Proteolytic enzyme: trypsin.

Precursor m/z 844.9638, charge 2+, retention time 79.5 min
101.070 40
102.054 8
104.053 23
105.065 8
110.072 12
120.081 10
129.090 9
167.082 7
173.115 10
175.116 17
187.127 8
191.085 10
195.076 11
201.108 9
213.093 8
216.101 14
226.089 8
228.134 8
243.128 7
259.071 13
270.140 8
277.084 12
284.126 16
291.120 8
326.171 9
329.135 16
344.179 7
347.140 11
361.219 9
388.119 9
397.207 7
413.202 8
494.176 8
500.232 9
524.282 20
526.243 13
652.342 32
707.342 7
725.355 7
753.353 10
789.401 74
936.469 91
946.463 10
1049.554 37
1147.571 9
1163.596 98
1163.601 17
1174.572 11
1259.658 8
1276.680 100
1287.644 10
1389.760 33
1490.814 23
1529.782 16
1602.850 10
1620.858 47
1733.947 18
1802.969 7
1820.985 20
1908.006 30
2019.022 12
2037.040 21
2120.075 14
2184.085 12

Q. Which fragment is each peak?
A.
y3 +SVR: 361.219
y4 +Y: 524.282
y5 +Q: 652.342
y6 +H: 789.401
y7 +F: 936.469
y8 +I: 1049.554
y9 +N: 1163.596
y10 +I: 1276.680
y11 +I: 1389.760
y10-NH3: 1259.658
IN internal: 228.134
imm. Q: 101.070
imm. E: 102.054
imm. H: 110.072
imm. F: 120.081

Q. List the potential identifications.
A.
* LEGIINIFHQYSVR, probability 99%

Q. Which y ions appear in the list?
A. y3, y4, y5, y6, y7, y8, y9, y10 and y11.

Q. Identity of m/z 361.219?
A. The annotation at m/z 361.219 is y3, which stands for the last 3 residues (SVR), charge 1+.